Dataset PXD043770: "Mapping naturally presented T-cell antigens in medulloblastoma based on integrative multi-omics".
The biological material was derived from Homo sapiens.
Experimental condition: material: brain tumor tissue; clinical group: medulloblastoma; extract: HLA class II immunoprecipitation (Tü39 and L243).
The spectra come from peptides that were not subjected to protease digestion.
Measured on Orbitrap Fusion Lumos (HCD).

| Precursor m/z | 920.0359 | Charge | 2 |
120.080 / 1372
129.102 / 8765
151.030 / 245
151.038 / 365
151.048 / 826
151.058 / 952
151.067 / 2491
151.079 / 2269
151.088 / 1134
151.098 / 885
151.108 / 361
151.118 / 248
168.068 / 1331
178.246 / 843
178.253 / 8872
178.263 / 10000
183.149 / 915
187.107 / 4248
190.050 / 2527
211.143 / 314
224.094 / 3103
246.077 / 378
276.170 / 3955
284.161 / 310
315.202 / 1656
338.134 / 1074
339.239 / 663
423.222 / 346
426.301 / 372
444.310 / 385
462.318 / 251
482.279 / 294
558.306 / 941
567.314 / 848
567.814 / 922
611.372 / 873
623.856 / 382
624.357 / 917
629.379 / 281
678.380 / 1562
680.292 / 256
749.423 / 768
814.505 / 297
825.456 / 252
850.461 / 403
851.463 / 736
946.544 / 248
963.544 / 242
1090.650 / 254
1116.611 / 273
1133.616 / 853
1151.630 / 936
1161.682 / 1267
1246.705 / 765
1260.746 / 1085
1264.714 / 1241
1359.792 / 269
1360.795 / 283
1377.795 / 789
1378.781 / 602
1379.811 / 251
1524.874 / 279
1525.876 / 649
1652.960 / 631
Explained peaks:
y2: 187.107
y3: 315.202
y10: 1090.650
y11: 1161.682
y12: 1260.746
b3: 338.134
b6: 678.380
b7: 749.423
b8: 850.461
b9: 963.544
b9^2: 482.279
b11: 1151.630
b12: 1264.714
b13: 1377.795
b14: 1524.874
b15: 1652.960
b11-H2O: 1133.616
b11-H2O^2: 567.314
b12-H2O: 1246.705
b12-H2O^2: 623.856
b13-H2O: 1359.792
int PIK: 339.239
immonium F: 120.080
b11-H2O^2 iso1: 567.814
b13-H2O iso1: 1360.795
Suggested sequence: (-17.03)-QEPIKVATLSTLLFKPA
Certainty: firm
Molecular formula: C87H143N19O24
Calculated monoisotopic mass: 1838.0553 Da
Mass error: +1.0 ppm
Bonds covered: 11 of 16
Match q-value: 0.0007
Observed mass: 1838.057 Da